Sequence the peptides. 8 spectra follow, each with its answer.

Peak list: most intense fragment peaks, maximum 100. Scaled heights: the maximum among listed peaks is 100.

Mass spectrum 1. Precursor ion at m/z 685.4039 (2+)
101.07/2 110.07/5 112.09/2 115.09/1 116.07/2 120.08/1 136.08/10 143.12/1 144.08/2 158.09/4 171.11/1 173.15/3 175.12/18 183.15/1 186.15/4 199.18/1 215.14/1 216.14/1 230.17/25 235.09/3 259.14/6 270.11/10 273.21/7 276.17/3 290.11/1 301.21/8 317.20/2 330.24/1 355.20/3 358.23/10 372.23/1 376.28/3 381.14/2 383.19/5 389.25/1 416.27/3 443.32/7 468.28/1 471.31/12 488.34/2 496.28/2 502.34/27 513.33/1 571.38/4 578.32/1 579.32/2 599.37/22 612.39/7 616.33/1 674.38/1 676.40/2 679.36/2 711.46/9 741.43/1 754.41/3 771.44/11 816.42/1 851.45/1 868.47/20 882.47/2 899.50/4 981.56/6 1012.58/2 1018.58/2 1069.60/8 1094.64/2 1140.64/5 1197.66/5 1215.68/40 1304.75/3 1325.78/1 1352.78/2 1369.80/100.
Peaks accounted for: precursor = 1369.80 | y4 = 502.34 | whole tag = 230.17 | b4 = 599.37 | b7 = 868.47 | y1 = 175.12 | b3 = 471.31 | y7 = 771.44 | b2 = 358.23 | int(PGD) = 270.11 | b1 = 301.21 | y10 = 1069.60 | a1 = 273.21 | a3 = 443.32 | y2-NH3 = 259.14 | b8 = 981.56 | int(PGDL) = 383.19 | a4 = 571.38 | y1-NH3 = 158.09 | y8 = 899.50 | y2 = 276.17 | y7-NH3 = 754.41 | imm. R-NH3 = 112.09 | b9 = 1094.64 | y8-NH3 = 882.47 | y9 = 1012.58 | imm. Q = 101.07 | int(PGDLI) = 496.28 | precursor-H2O^2 = 676.40 | y3 = 389.25 | y3-NH3 = 372.23 | a2 = 330.24 | y6 = 674.38 | b7-NH3 = 851.45
Candidates:
  [+229.1629]-AGIQPGDLITR: 0.99
Mods: a TMT 6/10/11-plex tag on the N-terminus; Chemical formula: C57[13C]4H105N16[15N]O18; Precursor mass error: +0.3 ppm; Matched intensity: 71%; Precursor neutral mass: 1368.793 Da

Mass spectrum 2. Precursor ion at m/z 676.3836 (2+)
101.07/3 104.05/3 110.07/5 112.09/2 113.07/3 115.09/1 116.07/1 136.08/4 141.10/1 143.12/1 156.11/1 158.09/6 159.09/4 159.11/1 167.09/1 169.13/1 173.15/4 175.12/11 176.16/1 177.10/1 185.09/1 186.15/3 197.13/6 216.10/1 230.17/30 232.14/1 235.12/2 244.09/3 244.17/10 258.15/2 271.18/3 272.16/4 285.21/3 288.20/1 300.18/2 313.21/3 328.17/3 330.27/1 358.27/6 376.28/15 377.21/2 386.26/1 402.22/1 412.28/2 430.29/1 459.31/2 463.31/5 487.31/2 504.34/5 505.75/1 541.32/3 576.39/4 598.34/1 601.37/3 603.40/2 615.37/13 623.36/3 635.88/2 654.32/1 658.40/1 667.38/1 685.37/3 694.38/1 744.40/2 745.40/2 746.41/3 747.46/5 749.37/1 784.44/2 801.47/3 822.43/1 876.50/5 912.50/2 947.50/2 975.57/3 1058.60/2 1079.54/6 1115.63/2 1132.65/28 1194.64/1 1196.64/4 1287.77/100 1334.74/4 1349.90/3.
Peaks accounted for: whole tag = 230.17 | y1 = 376.28 | y1-H2O = 358.27 | y2 = 504.34 | y5 = 747.46 | y6 = 876.50 | y7 = 975.57 | b3-CH4SO = 541.32 | imm. Q = 101.07 | b5-CH4SO = 685.37 | imm. M = 104.05 | b1 = 377.21 | b6-CH4SO = 784.44 | b7-CH4SO = 912.50 | y3 = 603.40 | b2-CH4SO = 412.28 | y2-NH3 = 487.31 | b4-CH4SO = 598.34 | precursor-H2O^2 = 667.38 | b5 = 749.37
Candidates:
  [+229.1629]-M[+15.9949]VEGSVQK[+229.1629]: 0.90
Mods: a TMT 6/10/11-plex tag on the N-terminus, oxidation on M1 and a TMT 6/10/11-plex tag on K8; Chemical formula: C52[13C]8H104N12[15N]2O18S; Precursor mass error: -4.2 ppm; Matched intensity: 24%; Precursor neutral mass: 1350.753 Da

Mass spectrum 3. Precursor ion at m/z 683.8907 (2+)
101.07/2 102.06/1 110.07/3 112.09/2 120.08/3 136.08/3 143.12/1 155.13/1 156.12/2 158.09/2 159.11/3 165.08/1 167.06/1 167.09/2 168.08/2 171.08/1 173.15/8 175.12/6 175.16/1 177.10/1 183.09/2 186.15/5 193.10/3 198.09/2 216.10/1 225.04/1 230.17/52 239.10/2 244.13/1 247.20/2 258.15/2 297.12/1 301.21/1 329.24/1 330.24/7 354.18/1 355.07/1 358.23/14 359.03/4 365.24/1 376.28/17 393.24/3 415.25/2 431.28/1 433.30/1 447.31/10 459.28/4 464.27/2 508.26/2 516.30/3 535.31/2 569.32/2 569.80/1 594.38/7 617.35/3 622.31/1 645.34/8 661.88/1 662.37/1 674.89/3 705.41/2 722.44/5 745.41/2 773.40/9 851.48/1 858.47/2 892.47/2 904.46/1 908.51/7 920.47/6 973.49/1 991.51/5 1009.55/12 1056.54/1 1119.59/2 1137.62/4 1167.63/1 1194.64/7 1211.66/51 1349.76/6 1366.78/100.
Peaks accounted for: precursor = 1366.78 | whole tag = 230.17 | y1 = 376.28 | b1 = 358.23 | y7 = 1009.55 | y2 = 447.31 | b5 = 773.40 | b4 = 645.34 | a1 = 330.24 | y3 = 594.38 | y6 = 908.51 | b6 = 920.47 | b7 = 991.51 | y4 = 722.44 | b2 = 459.28 | precursor-H2O^2 = 674.89 | b3 = 516.30 | a4 = 617.35 | imm. F = 120.08 | a6 = 892.47 | imm. Q = 101.07 | a5 = 745.41 | y4-NH3 = 705.41 | a2 = 431.28 | imm. E = 102.06 | y5 = 851.48 | b7-H2O = 973.49
Candidates:
  [+229.1629]-QTGEQFAK[+229.1629]: 0.99
Mods: a TMT 6/10/11-plex tag on the N-terminus and a TMT 6/10/11-plex tag on K8; Chemical formula: C55[13C]8H101N13[15N]2O18; Precursor mass error: +0.8 ppm; Matched intensity: 64%; Precursor neutral mass: 1365.767 Da

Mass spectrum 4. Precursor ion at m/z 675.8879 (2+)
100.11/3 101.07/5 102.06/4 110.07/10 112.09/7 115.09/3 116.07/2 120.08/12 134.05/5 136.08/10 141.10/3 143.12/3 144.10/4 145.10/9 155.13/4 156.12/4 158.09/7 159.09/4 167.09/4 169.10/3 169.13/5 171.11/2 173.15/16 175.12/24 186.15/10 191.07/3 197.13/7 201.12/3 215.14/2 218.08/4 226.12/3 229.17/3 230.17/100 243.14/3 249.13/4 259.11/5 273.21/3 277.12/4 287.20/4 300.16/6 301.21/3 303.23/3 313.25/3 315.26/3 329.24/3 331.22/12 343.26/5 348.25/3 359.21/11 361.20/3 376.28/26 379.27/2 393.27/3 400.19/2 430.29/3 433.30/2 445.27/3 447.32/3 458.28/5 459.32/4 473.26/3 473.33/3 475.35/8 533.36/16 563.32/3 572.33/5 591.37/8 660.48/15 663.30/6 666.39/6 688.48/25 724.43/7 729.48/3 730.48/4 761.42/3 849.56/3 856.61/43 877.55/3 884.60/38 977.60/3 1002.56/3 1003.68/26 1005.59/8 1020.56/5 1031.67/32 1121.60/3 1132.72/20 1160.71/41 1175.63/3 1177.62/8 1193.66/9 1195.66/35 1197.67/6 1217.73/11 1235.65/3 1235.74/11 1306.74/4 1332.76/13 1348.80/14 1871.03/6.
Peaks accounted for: whole tag = 230.17 | a4 = 856.61 | b6 = 1160.71 | b4 = 884.60 | b5 = 1031.67 | a5 = 1003.68 | b2 = 688.48 | a6 = 1132.72 | a2 = 660.48 | b1 = 331.22 | imm. F = 120.08 | b7 = 1217.73 | y6 = 663.30 | y1 = 134.05 | y7 = 1020.56 | imm. E = 102.06 | a1 = 303.23 | y2 = 191.07
Candidates:
  [+229.1629]-TK[+229.1629]PVFEGD: 0.98
Mods: a TMT 6/10/11-plex tag on the N-terminus and a TMT 6/10/11-plex tag on K2; Chemical formula: C56[13C]8H101N11[15N]2O18; Precursor mass error: +1.2 ppm; Matched intensity: 45%; Precursor neutral mass: 1349.761 Da

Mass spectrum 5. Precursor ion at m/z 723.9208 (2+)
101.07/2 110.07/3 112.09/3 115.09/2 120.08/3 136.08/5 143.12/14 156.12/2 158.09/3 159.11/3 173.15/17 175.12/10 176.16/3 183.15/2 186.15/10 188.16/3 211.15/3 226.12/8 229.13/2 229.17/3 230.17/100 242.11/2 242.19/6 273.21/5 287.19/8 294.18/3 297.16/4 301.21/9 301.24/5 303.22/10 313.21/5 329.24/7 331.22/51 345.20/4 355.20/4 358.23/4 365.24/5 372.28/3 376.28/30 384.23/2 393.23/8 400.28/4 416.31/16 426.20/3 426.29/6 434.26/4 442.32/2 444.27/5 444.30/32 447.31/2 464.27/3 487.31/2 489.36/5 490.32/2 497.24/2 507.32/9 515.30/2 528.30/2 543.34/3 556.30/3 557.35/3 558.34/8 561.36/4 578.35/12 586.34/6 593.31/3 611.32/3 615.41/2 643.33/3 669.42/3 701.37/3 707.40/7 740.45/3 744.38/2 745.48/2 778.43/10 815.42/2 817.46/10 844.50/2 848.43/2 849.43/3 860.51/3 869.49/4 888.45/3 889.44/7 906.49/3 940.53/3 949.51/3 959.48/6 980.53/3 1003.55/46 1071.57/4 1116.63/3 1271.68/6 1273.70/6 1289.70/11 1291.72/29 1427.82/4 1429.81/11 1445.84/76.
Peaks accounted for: whole tag = 230.17 | b1 = 331.22 | y7 = 1003.55 | b2 = 444.30 | y1 = 376.28 | a2 = 416.31 | y3 = 578.35 | y5 = 778.43 | a1 = 303.22 | y2 = 507.32 | y4 = 707.40 | b2-H2O = 426.29 | int(PQA) = 297.16 | b8 = 1071.57 | y4-H2O^2 = 345.20 | b6 = 869.49 | y8 = 1116.63 | b4 = 669.42 | b7 = 940.53 | y6 = 906.49 | b5 = 740.45 | int(PQAE) = 426.20 | int(PQAEA) = 497.24 | imm. Q = 101.07
Candidates:
  [+229.1629]-TIPQAEAMK[+229.1629]: 0.99
Mods: a TMT 6/10/11-plex tag on the N-terminus and a TMT 6/10/11-plex tag on K9; Chemical formula: C58[13C]8H113N13[15N]2O18S; Precursor mass error: -3.3 ppm; Matched intensity: 45%; Precursor neutral mass: 1445.827 Da

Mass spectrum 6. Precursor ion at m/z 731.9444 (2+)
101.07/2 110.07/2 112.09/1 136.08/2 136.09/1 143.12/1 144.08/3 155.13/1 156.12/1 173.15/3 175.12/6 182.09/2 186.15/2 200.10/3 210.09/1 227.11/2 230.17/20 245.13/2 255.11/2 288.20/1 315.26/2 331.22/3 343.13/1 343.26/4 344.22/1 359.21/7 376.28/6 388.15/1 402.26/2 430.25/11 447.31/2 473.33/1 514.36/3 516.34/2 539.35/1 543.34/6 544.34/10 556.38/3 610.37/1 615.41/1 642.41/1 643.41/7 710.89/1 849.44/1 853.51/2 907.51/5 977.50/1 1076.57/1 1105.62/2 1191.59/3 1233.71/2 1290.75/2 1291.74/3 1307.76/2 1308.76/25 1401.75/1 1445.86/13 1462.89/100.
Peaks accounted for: precursor = 1462.89 | whole tag = 230.17 | y1 = 376.28 | y6 = 907.51 | b1 = 343.26 | b3 = 556.38 | imm. Y = 136.08 | a1 = 315.26 | y2 = 447.31 | b6 = 853.51 | b3-NH3 = 539.35 | y3 = 610.37 | imm. R-NH3 = 112.09
Candidates:
  [+229.1629]-LGRPAEYAK[+229.1629]: 0.90
Mods: a TMT 6/10/11-plex tag on the N-terminus and a TMT 6/10/11-plex tag on K9; Chemical formula: C61[13C]8H113N15[15N]2O17; Precursor mass error: +2.3 ppm; Matched intensity: 50%; Precursor neutral mass: 1461.874 Da

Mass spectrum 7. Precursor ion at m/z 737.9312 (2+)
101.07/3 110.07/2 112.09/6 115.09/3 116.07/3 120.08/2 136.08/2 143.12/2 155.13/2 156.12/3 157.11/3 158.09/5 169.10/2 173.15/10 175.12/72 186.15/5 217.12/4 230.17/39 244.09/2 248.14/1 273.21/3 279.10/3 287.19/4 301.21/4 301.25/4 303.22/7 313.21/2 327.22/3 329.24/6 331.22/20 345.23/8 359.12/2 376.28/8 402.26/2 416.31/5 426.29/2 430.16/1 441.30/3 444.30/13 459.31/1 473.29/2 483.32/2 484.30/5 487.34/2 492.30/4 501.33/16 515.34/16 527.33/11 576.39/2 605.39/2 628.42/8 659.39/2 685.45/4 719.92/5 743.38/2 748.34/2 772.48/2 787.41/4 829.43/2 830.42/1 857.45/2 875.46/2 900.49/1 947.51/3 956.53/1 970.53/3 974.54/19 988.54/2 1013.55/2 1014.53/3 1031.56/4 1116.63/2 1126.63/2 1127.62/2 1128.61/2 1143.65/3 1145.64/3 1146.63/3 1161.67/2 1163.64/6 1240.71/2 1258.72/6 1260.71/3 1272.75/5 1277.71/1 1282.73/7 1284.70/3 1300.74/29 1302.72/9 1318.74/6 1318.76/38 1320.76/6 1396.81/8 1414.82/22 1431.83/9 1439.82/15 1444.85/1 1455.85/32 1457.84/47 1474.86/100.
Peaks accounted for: precursor = 1474.86 | y1 = 175.12 | whole tag = 230.17 | b11 = 1300.74 | b1 = 331.22 | b8 = 974.54 | b3 = 515.34 | y4 = 501.33 | b2 = 444.30 | b4 = 628.42 | a1 = 303.22 | b11-H2O = 1282.73 | imm. R-NH3 = 112.09 | y4-NH3 = 484.30 | a11 = 1272.75 | a2 = 416.31 | y1-NH3 = 158.09 | b9 = 1031.56 | b5 = 685.45 | int(GLR) = 327.22 | y1-H2O = 157.11 | y10-NH3 = 1014.53 | y11-NH3 = 1127.62 | b6 = 772.48 | y2-H2O = 313.21 | y8-H2O = 829.43 | b10-H2O = 1126.63 | a3 = 487.34 | b2-H2O = 426.29 | b9-H2O = 1013.55 | y4-H2O = 483.32 | y8-NH3 = 830.42 | b8-H2O = 956.53
Candidates:
  [+229.1629]-TIALGSSDGLRR: 0.99
Mods: a TMT 6/10/11-plex tag on the N-terminus; Chemical formula: C59[13C]4H112N19[15N]O20; Precursor mass error: +0.8 ppm; Matched intensity: 52%; Precursor neutral mass: 1473.848 Da

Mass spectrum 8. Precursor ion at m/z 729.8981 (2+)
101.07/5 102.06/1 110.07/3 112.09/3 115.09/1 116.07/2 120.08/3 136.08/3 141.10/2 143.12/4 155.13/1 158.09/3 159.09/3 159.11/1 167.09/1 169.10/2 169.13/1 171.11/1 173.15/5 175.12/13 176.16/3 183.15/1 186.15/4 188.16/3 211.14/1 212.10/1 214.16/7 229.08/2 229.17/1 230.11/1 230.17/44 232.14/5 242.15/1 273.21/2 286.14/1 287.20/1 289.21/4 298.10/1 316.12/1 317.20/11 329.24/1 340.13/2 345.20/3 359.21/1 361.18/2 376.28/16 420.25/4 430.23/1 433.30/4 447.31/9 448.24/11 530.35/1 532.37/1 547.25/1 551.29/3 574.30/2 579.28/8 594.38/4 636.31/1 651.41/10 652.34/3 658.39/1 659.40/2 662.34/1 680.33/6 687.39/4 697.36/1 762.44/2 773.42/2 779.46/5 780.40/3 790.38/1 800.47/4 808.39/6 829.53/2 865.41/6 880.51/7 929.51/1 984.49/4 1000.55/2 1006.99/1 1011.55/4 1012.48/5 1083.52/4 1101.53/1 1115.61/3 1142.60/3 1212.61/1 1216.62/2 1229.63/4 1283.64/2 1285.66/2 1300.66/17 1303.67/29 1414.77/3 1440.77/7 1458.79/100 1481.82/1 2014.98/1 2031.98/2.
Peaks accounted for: precursor = 1458.79 | whole tag = 230.17 | y1 = 376.28 | b1 = 317.20 | b2 = 448.24 | y4 = 651.41 | y2 = 447.31 | b3 = 579.28 | y6 = 880.51 | b6 = 865.41 | b5 = 808.39 | b4 = 680.33 | b7 = 1012.48 | imm. Q = 101.07 | y5 = 779.46 | a2 = 420.25 | b8 = 1083.52 | a7 = 984.49 | y3 = 594.38 | y7 = 1011.55 | a1 = 289.21 | imm. F = 120.08 | a3 = 551.29 | y8 = 1142.60 | a4 = 652.34 | a5 = 780.40 | y5-NH3 = 762.44 | b2-H2O = 430.23 | b5-H2O = 790.38
Candidates:
  [+229.1629]-SMMTQGFAK[+229.1629]: 0.99
Mods: a TMT 6/10/11-plex tag on the N-terminus and a TMT 6/10/11-plex tag on K9; Chemical formula: C58[13C]8H109N13[15N]2O17S2; Precursor mass error: +2.7 ppm; Matched intensity: 58%; Precursor neutral mass: 1457.782 Da

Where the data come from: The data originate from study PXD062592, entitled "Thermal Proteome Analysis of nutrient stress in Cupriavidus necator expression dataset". Sample organism: Cupriavidus necator H16. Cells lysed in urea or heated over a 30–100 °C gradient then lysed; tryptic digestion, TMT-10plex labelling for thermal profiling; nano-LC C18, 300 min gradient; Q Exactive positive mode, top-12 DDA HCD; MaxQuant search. Proteins were subjected to digestion with trypsin. MS/MS acquired on Q Exactive. Multiply charged fragments may be listed at their singly charged m/z, since the data were charge-deconvoluted.